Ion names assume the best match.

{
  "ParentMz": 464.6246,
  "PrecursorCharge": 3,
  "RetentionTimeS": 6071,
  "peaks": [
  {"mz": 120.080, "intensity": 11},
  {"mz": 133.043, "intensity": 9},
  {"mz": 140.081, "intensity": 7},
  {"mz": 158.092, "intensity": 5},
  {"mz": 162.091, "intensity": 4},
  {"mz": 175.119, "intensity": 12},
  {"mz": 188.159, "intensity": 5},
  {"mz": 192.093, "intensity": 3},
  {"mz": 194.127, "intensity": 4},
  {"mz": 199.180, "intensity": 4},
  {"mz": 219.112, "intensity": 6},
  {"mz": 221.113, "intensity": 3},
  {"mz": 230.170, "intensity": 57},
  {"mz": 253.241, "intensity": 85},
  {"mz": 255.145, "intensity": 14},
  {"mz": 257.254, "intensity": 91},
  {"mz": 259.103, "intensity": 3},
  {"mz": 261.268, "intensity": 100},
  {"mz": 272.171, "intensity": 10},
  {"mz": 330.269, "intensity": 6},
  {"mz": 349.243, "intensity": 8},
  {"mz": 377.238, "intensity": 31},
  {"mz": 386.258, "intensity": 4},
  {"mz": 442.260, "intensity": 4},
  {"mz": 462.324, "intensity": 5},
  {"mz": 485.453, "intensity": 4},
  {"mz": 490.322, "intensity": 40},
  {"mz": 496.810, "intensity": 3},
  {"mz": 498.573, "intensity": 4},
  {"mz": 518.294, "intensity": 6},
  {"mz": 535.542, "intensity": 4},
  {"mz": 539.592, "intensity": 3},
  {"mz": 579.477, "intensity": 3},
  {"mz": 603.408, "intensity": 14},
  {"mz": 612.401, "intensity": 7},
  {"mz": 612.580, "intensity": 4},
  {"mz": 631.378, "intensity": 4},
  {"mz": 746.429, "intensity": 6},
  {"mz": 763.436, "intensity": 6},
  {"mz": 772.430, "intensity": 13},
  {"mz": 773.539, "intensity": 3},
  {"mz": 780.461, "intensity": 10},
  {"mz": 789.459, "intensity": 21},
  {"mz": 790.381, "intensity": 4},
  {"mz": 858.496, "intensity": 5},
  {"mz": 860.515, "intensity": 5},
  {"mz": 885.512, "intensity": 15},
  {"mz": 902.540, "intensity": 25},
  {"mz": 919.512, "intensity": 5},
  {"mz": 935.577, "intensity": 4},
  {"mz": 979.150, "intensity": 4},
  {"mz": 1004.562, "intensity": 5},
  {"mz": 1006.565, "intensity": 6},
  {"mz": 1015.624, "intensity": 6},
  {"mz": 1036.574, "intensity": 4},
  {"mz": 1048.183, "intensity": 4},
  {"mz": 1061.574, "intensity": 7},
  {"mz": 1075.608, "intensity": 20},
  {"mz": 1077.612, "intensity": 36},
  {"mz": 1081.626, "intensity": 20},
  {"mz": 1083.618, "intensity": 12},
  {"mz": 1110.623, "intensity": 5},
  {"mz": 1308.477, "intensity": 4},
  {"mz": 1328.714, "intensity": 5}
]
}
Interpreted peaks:
mz,ion
230.170,whole tag
490.322,b2
377.238,b1
902.540,y5
789.459,y4
885.512,y5-NH3
603.408,b3
255.145,y2-NH3
772.430,y4-NH3
175.119,y1
120.080,immonium F
272.171,y2
133.043,immonium C(cam)
349.243,a1
612.401,y3-NH3
763.436,b4
1015.624,y6
462.324,a2
158.092,y1-NH3
631.378,internal IC(cam)K(tmt)
Best hit: (tmt)-FIIC(cam)K(tmt)PR [0.99]
Mods: a TMT 6/10/11-plex tag on the N-terminus, carbamidomethylation on C4 and a TMT 6/10/11-plex tag on K5
Molecular formula: C59[13C]8H112N14[15N]2O13S
Calculated mass: 1390.8525 Da
Matched intensity: 37%
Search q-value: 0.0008

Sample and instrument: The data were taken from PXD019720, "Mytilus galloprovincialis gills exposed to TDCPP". Source organism: Mytilus galloprovincialis. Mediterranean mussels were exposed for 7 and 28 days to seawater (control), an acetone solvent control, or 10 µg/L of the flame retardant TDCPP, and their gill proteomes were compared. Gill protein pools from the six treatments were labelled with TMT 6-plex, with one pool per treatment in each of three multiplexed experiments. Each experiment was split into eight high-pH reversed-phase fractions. Sample conditions: run type: fraction series; material: gills; mixed conditions: control, solvent control (acetone) and TDCPP 10 µg/L at 7 and 28 days; extract: high pH reversed-phase peptide fraction; fraction: fraction 8. The peptides result from digestion with trypsin. Acquisition was done on LTQ Orbitrap Elite.